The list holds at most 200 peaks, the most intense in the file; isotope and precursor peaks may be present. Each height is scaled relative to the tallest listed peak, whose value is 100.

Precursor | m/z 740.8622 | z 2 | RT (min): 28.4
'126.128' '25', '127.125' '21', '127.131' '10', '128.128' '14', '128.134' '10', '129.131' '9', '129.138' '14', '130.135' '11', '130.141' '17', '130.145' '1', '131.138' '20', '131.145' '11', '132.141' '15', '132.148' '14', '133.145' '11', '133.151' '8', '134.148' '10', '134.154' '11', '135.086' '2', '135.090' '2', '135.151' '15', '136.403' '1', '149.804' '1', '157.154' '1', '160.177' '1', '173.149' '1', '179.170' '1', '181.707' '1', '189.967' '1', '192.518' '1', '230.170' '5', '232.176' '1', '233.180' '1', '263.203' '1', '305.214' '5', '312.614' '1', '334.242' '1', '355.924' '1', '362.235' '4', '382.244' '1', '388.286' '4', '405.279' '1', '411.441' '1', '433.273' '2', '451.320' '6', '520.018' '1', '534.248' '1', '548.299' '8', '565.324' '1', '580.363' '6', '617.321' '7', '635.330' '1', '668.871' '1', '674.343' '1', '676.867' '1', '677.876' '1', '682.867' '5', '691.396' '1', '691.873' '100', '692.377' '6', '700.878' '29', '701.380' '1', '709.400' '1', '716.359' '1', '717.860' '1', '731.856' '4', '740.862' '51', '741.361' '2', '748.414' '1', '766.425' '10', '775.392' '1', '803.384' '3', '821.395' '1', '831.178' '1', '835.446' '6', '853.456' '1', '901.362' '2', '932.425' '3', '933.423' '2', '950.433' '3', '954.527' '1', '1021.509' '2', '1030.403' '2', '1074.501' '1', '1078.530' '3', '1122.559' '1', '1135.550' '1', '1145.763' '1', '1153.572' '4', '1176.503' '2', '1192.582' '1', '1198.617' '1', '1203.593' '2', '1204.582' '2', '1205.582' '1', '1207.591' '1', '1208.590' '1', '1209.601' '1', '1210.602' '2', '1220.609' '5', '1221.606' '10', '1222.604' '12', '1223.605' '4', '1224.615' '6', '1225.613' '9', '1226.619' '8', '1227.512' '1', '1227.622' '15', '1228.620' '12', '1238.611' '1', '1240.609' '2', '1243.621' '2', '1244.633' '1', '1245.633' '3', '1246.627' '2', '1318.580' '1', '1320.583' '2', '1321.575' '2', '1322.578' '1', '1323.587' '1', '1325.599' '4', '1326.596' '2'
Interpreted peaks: 451.320 y1+ +K(tmtpro), 580.363 y2+ +E, 709.400 y3+ +E, 766.425 y4+ +G, 362.235 b1+ +(tmtpro)-G, 433.273 b2+ +A, 548.299 b3+ +D, 901.362 b6+ +S(ph)GE, 1030.403 b7+ +E, 691.396 y3-H2O+, 748.414 y4-H2O+, 835.446 y5-H3PO4+, 1021.509 y7-H3PO4+, 617.321 b4-H3PO4+, 674.343 b5-H3PO4+, 803.384 b6-H3PO4+, 932.425 b7-H3PO4+, 334.242 a1+, 405.279 a2+, 691.873 p-H3PO4++, 731.856 p-H2O++, 740.862 p++, 305.214 intact tag, 126.128 tag reporter, 127.125 tag reporter, 127.131 tag reporter, 128.128 tag reporter, 128.134 tag reporter, 129.131 tag reporter, 129.138 tag reporter, 130.135 tag reporter, 130.141 tag reporter, 130.145 tag reporter, 131.138 tag reporter, 131.145 tag reporter, 132.141 tag reporter, 132.148 tag reporter, 133.145 tag reporter, 133.151 tag reporter, 134.148 tag reporter, 134.154 tag reporter, 135.151 tag reporter, 692.377 p-H3PO4++ 13C, 741.361 p++ 13C, 933.423 b7-H3PO4+ 13C
Match: (tmtpro)-GADS(ph)GEEK(tmtpro) [very high]
Chemical formula: C46[13C]14H100N11[15N]4O25P
Theoretical neutral mass: 1479.7103 Da
Precursor mass error: -0.3 ppm
Cleavages seen: 7 of 7
Protein: Protein PBDC1 (PBDC1, Q9BVG4)
Species: Homo sapiens
Measured neutral mass: 1479.710 Da
Residues the ladder does not order: none

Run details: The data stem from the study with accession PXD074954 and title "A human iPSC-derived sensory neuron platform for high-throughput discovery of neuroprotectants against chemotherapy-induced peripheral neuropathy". Source species: Homo sapiens. Recorded for this sample: run type: fraction series; extract: Fe-NTA phosphopeptide enrichment; fraction: 19. Digestion protease: trypsin. Data were collected with HCD fragmentation on Orbitrap Ascend.